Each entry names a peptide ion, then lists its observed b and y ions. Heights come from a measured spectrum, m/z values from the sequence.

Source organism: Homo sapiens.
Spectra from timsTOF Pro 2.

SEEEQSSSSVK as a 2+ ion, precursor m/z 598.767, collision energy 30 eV
• 722.368 → 100 (y_7);
• 980.453 → 77 (y_9);
• 475.167 → 73 (b_4);
• 594.309 → 57 (y_6);
• 507.277 → 54 (y_5);
• 851.411 → 42 (y_8);
• 777.290 → 42 (b_7);
• 690.258 → 38 (b_6);
• 603.226 → 37 (b_5);
• 217.082 → 33 (b_2);
• 346.124 → 31 (b_3);
• 1109.496 → 23 (y_10);
• 864.322 → 10 (b_8)

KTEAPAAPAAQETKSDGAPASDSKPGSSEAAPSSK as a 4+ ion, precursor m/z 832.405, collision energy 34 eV
• 697.867 → 100 (b_14^2);
• 527.282 → 76 (b_5);
• 776.378 → 74 (y_8);
• 798.897 → 74 (b_16^2);
• 573.293 → 69 (y_12^2);
• 862.926 → 64 (b_18^2);
• 966.943 → 64 (y_21^2);
• 669.357 → 60 (b_7);
• 689.346 → 59 (y_7);
• 801.884 → 56 (y_17^2);
• 1155.564 → 55 (b_24^2);
• 741.383 → 52 (b_15^2);
• 430.230 → 51 (b_4);
• 837.446 → 31 (b_9);
• 616.810 → 13 (y_13^2);
• 1165.585 → 13 (b_12);
• 1017.485 → 12 (y_11)

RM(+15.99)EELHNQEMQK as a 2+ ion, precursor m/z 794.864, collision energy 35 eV
• 433.186 → 100 (b_3);
• 777.356 → 49 (y_6);
• 812.372 → 45 (b_6);
• 675.313 → 42 (b_5);
• 1183.516 → 28 (b_9);
• 663.313 → 21 (y_5);
• 535.254 → 10 (y_4);
• 1054.474 → 9 (b_8)

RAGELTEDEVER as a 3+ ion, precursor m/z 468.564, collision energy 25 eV
• 647.299 → 100 (y_5);
• 527.294 → 72 (b_5);
• 776.342 → 60 (y_6);
• 628.341 → 48 (b_6);
• 414.210 → 44 (b_4);
• 403.230 → 44 (y_3);
• 324.153 → 29 (y_5^2);
• 314.674 → 24 (b_6^2);
• 532.273 → 24 (y_4);
• 615.286 → 21 (b_11^2);
• 388.675 → 21 (y_6^2);
• 379.196 → 21 (b_7^2);
• 304.162 → 20 (y_2);
• 501.230 → 20 (b_9^2);
• 439.199 → 15 (y_7^2);
• 877.390 → 15 (y_7);
• 757.384 → 14 (b_7);
• 1001.453 → 9 (b_9);
• 872.411 → 9 (b_8)

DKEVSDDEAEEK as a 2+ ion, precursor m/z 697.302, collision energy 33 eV
• 922.364 → 100 (y_8);
• 405.198 → 66 (y_3);
• 559.272 → 65 (b_5);
• 605.278 → 61 (y_5);
• 276.155 → 56 (y_2);
• 720.305 → 42 (y_6);
• 373.172 → 38 (b_3);
• 989.406 → 35 (b_9);
• 674.299 → 34 (b_6);
• 472.240 → 32 (b_4);
• 1021.432 → 32 (y_9);
• 789.326 → 28 (b_7);
• 1150.475 → 21 (y_10);
• 244.129 → 18 (b_2);
• 835.332 → 15 (y_7);
• 918.369 → 15 (b_8);
• 476.235 → 15 (y_4);
• 1247.491 → 13 (b_11)